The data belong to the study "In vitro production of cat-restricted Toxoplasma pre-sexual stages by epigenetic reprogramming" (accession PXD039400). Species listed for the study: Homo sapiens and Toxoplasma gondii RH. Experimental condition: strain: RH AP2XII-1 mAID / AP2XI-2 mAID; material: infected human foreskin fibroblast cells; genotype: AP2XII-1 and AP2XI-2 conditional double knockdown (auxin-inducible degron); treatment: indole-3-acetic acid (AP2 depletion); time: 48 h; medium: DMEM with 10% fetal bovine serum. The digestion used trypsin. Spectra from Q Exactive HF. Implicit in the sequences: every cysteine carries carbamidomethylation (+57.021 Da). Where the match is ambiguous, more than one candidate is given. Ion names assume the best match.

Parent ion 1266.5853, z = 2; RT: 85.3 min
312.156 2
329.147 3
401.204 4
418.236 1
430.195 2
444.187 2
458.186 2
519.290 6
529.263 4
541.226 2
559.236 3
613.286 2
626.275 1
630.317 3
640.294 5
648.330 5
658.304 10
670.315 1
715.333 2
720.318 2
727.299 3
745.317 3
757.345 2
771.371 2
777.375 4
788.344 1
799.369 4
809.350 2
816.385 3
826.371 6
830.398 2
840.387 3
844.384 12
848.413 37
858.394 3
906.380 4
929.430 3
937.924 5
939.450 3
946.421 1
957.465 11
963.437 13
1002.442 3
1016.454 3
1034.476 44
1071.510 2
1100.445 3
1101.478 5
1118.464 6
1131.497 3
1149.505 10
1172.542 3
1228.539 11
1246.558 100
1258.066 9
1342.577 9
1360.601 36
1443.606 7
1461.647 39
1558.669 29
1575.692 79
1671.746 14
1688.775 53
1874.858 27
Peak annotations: y3 418.236, y4 519.290, y5 648.330, y6 777.375, y7 848.413, y8 963.437, y9 1034.476, y10 1149.505, y11 1246.558, y12 1360.601, y13 1461.647, y14 1575.692, y14²⁺ 788.344, y15 1688.775, y16 1874.858, y16²⁺ 937.924, y17²⁺ 1002.442, b4 401.204, b5 529.263, b6 658.304, b7 844.384, b8 957.465, b9 1071.510, y5-H2O 630.317, y7-H2O 830.398, y8-NH3 946.421, y9-H2O 1016.454, y10-H2O 1131.497, y11-H2O 1228.539, y12-H2O 1342.577, y14-NH3 1558.669, y15-NH3 1671.746, b3-H2O 312.156, b6-H2O 640.294, b7-H2O 826.371, b8-H2O 939.450, a7 816.385, parent-NH3²⁺ 1258.066, int EAQ 329.147, int TEAQ 430.195, int QEW 444.187, int EAQE 458.186
Call: VTEAQEWLNTNPDADAEETRDK
Posterior probability: 0.99
Mods: none; Bond coverage: 16 of 21; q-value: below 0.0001; Protein: Chaperonin protein BiP (BN1205_095730, A0A0F7V8D8); Protein positions: 605-626; Protein's organism: Toxoplasma gondii